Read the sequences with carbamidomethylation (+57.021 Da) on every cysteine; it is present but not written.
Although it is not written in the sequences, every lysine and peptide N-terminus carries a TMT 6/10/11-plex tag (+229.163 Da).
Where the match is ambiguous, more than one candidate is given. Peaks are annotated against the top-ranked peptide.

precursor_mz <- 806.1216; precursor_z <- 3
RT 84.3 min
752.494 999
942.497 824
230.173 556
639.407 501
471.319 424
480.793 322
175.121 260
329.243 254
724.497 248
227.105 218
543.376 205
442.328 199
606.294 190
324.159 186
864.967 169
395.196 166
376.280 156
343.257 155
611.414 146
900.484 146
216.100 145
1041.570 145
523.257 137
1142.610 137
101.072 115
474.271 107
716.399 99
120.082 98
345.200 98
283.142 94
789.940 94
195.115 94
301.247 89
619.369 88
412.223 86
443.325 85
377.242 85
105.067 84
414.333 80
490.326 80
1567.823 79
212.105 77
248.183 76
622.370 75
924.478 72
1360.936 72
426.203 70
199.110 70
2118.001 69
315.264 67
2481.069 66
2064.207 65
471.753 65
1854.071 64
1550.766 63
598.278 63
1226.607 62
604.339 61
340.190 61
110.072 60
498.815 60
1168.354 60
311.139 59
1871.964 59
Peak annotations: imm. Q at 101.072 | y1 at 175.121 | internal-PP at 195.115 | internal-PE-CO at 199.110 | internal-PE at 227.105 | tag ion at 230.173 | a1 at 315.264 | internal-PPE at 324.159 | internal-PEL at 340.190 | b1 at 343.257 | internal-PPEA at 395.196 | internal-PEAQ at 426.203 | a2 at 443.325 | b2 at 471.319 | y8²⁺ at 471.753 | y4 at 474.271 | internal-PPEAQ at 523.257 | internal-PELEE at 598.278 | a4 at 611.414 | b4 at 639.407 | y6 at 716.399 | a5 at 724.497 | b5 at 752.494 | y8-H2O at 924.478 | y8 at 942.497 | y9 at 1041.570 | y10 at 1142.610 | y14-NH3 at 1550.766 | y14 at 1567.823
Candidates:
#1 LQPALPPEAQTVPELEEVAR (99%)
PTMs: only the fixed ones; Monoisotopic mass: 2415.3212 Da; Share of listed intensity explained: 62%; From protein: RelA-associated inhibitor (Ppp1r13l, Q5I1X5); Neutral mass: 2415.343 Da; Residues the ladder does not order: P3-A4, P7-Q10, P13-E14, L15-E16, E17-A19

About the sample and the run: Conditions of this sample: organism: Mus musculus; material: skin; treatment: vehicle (propylene glycol, ethanol, water); time: 1 week; fraction: 4. Protease: trypsin. Acquisition: HCD on Q Exactive.